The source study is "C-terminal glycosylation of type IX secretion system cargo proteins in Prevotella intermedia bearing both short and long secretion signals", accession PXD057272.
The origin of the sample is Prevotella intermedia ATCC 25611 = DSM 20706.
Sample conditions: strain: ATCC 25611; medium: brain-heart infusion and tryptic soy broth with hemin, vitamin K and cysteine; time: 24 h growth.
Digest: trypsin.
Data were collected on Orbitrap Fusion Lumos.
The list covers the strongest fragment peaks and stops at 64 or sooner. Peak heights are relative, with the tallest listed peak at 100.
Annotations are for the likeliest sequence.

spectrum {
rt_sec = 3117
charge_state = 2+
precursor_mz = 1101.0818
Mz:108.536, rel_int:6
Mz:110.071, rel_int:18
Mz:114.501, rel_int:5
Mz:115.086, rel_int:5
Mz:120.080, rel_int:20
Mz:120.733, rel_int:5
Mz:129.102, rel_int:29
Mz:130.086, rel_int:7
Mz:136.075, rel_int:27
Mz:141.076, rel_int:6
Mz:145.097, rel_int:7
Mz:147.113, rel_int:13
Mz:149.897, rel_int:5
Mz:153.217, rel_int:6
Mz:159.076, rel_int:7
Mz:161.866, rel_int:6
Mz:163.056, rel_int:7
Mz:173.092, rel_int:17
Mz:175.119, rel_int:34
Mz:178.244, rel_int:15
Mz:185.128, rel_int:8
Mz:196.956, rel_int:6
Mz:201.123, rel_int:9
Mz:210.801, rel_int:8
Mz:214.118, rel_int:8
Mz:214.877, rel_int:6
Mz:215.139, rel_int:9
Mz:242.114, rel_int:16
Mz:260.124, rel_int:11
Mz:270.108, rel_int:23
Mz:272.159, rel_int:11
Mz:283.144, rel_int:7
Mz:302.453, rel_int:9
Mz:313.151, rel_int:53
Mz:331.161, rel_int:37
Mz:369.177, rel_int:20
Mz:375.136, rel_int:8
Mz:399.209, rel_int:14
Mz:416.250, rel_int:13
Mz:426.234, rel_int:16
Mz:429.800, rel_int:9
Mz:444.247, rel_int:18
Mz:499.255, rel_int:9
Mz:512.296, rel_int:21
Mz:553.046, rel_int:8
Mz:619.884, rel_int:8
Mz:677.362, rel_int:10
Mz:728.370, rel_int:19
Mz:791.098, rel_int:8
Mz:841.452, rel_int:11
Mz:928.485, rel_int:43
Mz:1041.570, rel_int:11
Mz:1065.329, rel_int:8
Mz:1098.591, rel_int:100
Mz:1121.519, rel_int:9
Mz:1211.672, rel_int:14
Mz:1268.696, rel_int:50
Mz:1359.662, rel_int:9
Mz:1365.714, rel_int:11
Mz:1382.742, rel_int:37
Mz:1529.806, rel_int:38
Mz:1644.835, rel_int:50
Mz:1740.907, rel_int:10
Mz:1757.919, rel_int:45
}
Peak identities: 175.119 [y1]; 399.209 [y3]; 512.296 [y4]; 728.370 [y6]; 841.452 [y7]; 928.485 [y8]; 1041.570 [y9]; 1098.591 [y10]; 1211.672 [y11]; 1268.696 [y12]; 1382.742 [y13]; 1529.806 [y14]; 1644.835 [y15]; 1757.919 [y16]; 173.092 [b2]; 260.124 [b3]; 331.161 [b4]; 444.247 [b5]; 1365.714 [y13-NH3]; 1740.907 [y16-NH3]; 242.114 [b3-H2O]; 313.151 [b4-H2O]; 426.234 [b5-H2O]; 145.097 [a2]; 416.250 [a5]; 159.076 [internal-AS]; 185.128 [internal-AI]; 201.123 [internal-LS]; 272.159 [internal-SAI]; 110.071 [imm(H)]; 120.080 [imm(F)]
ID: TASAILDFNGIGLSLSEISHR
Confidence: confident, 99%
Lower-ranked matches: n/a
PTMs: none
Theoretical neutral mass: 2200.1488 Da
Error: +0.1 ppm
Explained intensity: 70%
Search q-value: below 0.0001
Protein match: Phosphoserine aminotransferase (serC, A0A2D3L5L3)
Location: 21-41
Protein's organism: Prevotella intermedia
Order taken from the database: T1-A2, S16-E17, S19-H20